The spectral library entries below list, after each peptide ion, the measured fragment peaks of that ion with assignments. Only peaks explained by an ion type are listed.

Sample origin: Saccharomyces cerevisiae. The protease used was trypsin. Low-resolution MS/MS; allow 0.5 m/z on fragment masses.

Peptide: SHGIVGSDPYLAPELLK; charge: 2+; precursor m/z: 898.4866
282.26 157 b3
367.22 66 a4
377.24 103 b4-H2O or b8(2+)
395.22 44 b4
494.30 168 b5
551.33 272 b6
599.42 264 y5
638.42 168 b7
670.32 487 y6
735.16 60 b8-H2O
753.37 547 b8
754.34 47 b8 isotope
850.50 46 b9
1043.39 999 y9
1044.58 240 y9 isotope
1108.55 55 b11-H2O
1126.43 119 b11
1140.63 65 y10-H2O
1158.58 204 y10
1197.42 438 b12
1302.59 738 y12
1303.74 119 y12 isotope
1401.59 574 y13
1402.62 167 y13 isotope
1536.88 132 b15
1571.69 260 y15
1572.85 75 y15 isotope
Match confidence: confident, 99%

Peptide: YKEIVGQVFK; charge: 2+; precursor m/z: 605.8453
292.13 160 b2
294.13 69 y2
403.19 43 b3-H2O
421.33 229 b3
524.46 187 y9(2+)
534.37 201 b4
578.32 442 y5
579.32 122 y5 isotope
615.36 77 b5-H2O
633.30 160 b5
677.33 526 y6
678.34 32 y6 isotope
790.42 546 y7
801.28 343 b7-NH3
901.41 175 y8-H2O
917.38 76 b8
919.43 999 y8
920.46 59 y8 isotope
Match confidence: confident, 99%

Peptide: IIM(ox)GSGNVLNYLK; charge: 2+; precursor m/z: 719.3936
260.32 54 y2
423.30 182 y3
537.30 248 y4
538.36 62 y4 isotope
597.49 402 y11-H2O(2+)
606.44 999 y11(2+)
650.35 289 y5
671.24 58 b7-H2O
689.30 70 b7
749.45 51 y6
788.37 76 b8
901.42 85 b9
920.38 212 y8
1007.50 130 y9
1015.44 89 b10
1046.45 85 y10-H2O
1047.33 57 y10-H2O isotope
1064.45 376 y10
1065.56 142 y10 isotope
1161.42 55 b11-NH3
1178.40 80 b11
1211.50 196 y11
1212.56 98 y11 isotope
Match confidence: confident, 99%

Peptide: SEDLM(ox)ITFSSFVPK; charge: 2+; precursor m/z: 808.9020
244.28 303 y2
574.12 188 b5-H2O
577.36 78 y5
592.13 193 b5
664.26 272 y6
687.25 143 b6-H2O
912.48 640 y8
935.23 172 b8-H2O
936.41 96 b8-H2O isotope
953.28 128 b8
1025.39 556 y9
1026.31 125 y9 isotope
1274.51 131 b11
1355.39 662 b12-H2O
1356.51 314 b12-H2O isotope
1373.40 999 b12
1374.49 406 b12 isotope
1400.49 155 y12
Match confidence: confident, 99%